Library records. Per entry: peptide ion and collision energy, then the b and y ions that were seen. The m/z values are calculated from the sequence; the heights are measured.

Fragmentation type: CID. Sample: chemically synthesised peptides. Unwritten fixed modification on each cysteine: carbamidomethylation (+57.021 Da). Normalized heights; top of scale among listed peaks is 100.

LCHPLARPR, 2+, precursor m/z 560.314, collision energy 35
> 709.447, 100% <y(6)>
> 692.355, 91% <b(6)>
> 411.181, 74% <b(3)>
> 423.756, 65% <y(7)²⁺>
> 945.509, 45% <b(8)>
> 355.227, 34% <y(6)²⁺>
> 503.772, 33% <y(8)²⁺>
> 428.273, 26% <y(3)>
> 175.119, 23% <y(1)>
> 621.318, 21% <b(5)>
> 499.310, 19% <y(4)>
> 612.394, 14% <y(5)>
> 473.258, 12% <b(8)²⁺>
> 508.234, 11% <b(4)>
> 846.506, 11% <y(7)>
> 346.681, 9% <b(6)²⁺>
> 274.122, 7% <b(2)>
> 272.172, 6% <y(2)>
> 254.620, 4% <b(4)²⁺>
> 311.163, 3% <b(5)²⁺>
> 848.456, 3% <b(7)>
> 250.159, 2% <y(4)²⁺>
> 306.701, 1% <y(5)²⁺>

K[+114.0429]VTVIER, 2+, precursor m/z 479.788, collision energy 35
> 617.362, 100% <y(5)>
> 342.214, 29% <b(2)>
> 417.246, 19% <y(3)>
> 516.314, 15% <y(4)>
> 443.261, 14% <b(3)>
> 304.162, 12% <y(2)>
> 542.330, 9% <b(4)>
> 716.430, 9% <y(6)>
> 655.414, 8% <b(5)>
> 175.119, 7% <y(1)>
> 784.456, 5% <b(6)>
> 358.719, 2% <y(6)²⁺>

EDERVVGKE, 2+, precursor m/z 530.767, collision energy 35
> 408.732, 100% <y(7)²⁺>
> 728.357, 37% <b(6)>
> 466.246, 22% <y(8)²⁺>
> 457.241, 15% <b(8)²⁺>
> 333.177, 13% <y(3)>
> 785.379, 13% <b(7)>
> 913.474, 10% <b(8)>
> 432.245, 7% <y(4)>
> 629.289, 6% <b(5)>
> 344.211, 5% <y(6)²⁺>
> 687.415, 4% <y(6)>
> 276.155, 2% <y(2)>
> 816.457, 1% <y(7)>
> 931.484, 1% <y(8)>